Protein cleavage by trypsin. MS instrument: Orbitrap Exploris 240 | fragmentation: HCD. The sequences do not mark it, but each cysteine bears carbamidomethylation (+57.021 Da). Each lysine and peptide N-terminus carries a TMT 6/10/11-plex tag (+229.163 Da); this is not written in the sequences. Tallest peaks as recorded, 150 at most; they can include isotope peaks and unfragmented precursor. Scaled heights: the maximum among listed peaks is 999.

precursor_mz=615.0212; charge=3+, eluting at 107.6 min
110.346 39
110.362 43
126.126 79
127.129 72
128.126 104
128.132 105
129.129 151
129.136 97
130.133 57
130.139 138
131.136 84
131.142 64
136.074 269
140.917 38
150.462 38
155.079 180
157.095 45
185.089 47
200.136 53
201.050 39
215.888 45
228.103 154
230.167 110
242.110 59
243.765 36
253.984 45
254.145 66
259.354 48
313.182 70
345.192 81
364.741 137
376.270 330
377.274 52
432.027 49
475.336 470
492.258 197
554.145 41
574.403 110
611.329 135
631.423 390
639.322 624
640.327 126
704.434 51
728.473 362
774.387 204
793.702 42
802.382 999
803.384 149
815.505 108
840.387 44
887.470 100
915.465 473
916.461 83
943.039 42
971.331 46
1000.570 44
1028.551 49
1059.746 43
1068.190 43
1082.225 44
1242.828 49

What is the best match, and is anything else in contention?
DFFYIISPGVVK
Estimated confidence: 0.99

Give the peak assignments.
802.382 -> b4+; 639.322 -> b3+; 915.465 -> b5+; 475.336 -> y2+; 631.423 -> y4+; 728.473 -> y5+; 376.270 -> y1+; 136.074 -> immonium Y; 774.387 -> a4+; 492.258 -> b2+; 155.079 -> internal-PG; 129.129 -> reporter; 803.384 -> b4+ isotope; 130.139 -> reporter; 364.741 -> y5++; 611.329 -> a3+; 640.327 -> b3+ isotope; 230.167 -> tag ion; 574.403 -> y3+; 815.505 -> y6+; 128.132 -> reporter; 128.126 -> reporter; 887.470 -> a5+; 129.136 -> reporter; 131.136 -> reporter; 916.461 -> b5+ isotope; 345.192 -> b1+; 126.126 -> reporter; 127.129 -> reporter; 254.145 -> internal-PGV; 131.142 -> reporter; 242.110 -> internal-SPG; 130.133 -> reporter; 377.274 -> y1+ isotope; 1028.551 -> b6+; 185.089 -> internal-SP; 157.095 -> internal-GV

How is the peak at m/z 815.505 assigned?
m/z 815.505 is y6+: the last 6 residues (SPGVVK), charge 1+.